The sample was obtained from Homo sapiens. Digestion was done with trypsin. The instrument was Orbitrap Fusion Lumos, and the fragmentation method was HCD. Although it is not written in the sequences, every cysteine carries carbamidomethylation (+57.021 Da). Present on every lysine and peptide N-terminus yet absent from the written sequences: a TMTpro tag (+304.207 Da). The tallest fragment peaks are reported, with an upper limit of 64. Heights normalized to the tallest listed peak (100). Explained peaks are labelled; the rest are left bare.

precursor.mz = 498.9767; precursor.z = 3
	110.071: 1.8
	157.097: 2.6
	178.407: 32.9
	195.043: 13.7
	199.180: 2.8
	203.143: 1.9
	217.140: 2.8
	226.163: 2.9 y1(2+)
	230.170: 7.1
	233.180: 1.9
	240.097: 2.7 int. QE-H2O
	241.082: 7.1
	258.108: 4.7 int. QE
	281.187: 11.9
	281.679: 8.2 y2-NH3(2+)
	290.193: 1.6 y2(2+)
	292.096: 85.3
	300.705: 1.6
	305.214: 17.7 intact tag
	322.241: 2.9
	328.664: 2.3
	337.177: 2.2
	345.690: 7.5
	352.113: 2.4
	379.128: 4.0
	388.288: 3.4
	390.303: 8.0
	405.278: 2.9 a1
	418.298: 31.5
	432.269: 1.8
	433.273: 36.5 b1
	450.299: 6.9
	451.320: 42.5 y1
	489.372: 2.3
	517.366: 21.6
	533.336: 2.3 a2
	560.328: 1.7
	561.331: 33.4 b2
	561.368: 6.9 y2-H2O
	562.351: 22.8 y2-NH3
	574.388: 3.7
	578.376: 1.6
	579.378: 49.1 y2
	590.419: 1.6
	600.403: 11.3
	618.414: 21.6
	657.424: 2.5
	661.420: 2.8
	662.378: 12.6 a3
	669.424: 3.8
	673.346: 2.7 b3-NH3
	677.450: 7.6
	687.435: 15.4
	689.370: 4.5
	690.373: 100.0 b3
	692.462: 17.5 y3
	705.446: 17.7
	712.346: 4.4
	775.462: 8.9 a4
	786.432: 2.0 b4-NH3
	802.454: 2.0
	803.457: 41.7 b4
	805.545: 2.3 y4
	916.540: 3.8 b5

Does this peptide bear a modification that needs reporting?
No.

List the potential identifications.
QQELIQK, probability 99%

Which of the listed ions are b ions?
b1, b2, b3, b4 and b5.